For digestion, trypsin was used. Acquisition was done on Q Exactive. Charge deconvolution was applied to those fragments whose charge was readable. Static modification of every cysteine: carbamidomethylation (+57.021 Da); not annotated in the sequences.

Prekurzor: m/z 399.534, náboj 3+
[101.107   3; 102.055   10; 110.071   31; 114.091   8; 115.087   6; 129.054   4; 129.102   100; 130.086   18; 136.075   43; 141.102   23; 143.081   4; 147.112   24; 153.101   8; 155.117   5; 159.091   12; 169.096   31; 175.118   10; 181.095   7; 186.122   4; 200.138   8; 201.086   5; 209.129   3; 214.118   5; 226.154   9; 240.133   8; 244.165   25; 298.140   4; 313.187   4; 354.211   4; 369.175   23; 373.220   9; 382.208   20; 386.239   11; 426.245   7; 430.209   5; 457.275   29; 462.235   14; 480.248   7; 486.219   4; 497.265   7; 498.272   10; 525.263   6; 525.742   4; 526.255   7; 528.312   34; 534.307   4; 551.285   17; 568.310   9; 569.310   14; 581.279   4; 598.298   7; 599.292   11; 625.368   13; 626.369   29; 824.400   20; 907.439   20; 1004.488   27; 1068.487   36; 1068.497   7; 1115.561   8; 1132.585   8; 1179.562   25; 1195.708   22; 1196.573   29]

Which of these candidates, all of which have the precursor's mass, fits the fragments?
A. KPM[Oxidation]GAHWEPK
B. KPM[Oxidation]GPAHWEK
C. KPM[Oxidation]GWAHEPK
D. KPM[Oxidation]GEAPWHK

KPM[Oxidation]GPAHWEK, listed as B. In terms of matched b and y ions, the counts are 8 for A, 10 for B, 8 for C and 7 for D.

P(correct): 99%
Matched peaks: 147.112 y1, 462.235 y3, 599.292 y4, 824.400 y7, 486.219 y8(2+), 1068.497 y9, 226.154 b2, 430.209 b4, 598.298 b6, 525.742 b9(2+), 129.102 y1-18, 130.086 y1-17, 907.439 y8-64, 1004.488 y9-64, 209.129 b2-17, 581.279 b6-17, 101.107 a1, 102.055 imm E, 110.071 imm H, 159.091 imm W